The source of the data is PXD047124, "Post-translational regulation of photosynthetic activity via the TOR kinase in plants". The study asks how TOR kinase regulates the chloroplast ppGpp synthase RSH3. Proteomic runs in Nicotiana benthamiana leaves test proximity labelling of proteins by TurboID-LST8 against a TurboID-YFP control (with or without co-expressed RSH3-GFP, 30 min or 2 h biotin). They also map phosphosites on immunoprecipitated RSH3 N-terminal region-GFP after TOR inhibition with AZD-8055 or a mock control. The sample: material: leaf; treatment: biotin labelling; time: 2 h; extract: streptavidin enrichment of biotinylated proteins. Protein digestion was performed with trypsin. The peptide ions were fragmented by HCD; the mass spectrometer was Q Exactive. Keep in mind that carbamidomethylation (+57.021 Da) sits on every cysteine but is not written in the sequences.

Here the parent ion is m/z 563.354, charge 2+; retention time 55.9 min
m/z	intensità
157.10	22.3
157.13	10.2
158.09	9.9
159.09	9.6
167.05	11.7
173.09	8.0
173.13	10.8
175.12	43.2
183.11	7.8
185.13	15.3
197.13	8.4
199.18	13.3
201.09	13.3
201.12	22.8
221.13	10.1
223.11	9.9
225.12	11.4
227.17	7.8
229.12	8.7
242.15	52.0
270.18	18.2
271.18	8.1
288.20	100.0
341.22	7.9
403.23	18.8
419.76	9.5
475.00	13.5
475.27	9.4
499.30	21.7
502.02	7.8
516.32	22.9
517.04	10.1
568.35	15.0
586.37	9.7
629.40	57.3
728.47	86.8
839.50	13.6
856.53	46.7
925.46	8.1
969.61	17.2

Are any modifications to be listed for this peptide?
Negative.

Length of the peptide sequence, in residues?
It contains 10 residues.

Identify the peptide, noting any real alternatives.
GVLQVLLDLR
Reliability: 99%

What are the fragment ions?
175.12 [y(1)], 288.20 [y(2)], 403.23 [y(3)], 516.32 [y(4)], 629.40 [y(5)], 728.47 [y(6)], 856.53 [y(7)], 969.61 [y(8)], 157.10 [b(2)], 270.18 [b(3)], 158.09 [y(1)-NH3], 271.18 [y(2)-NH3], 839.50 [y(7)-NH3], 419.76 [y(7)-H2O^2+], 199.18 [internal-LL-CO], 201.12 [internal-LD-CO], 227.17 [internal-LL], 229.12 [internal-LD], 242.15 [internal-LQ], 341.22 [internal-VLQ]

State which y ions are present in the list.
y1, y2, y3, y4, y5, y6, y7 and y8.

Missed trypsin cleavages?
No site was missed.

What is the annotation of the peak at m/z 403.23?
At m/z 403.23 the ion is y(3), which denotes the last 3 residues (DLR), charge 1+.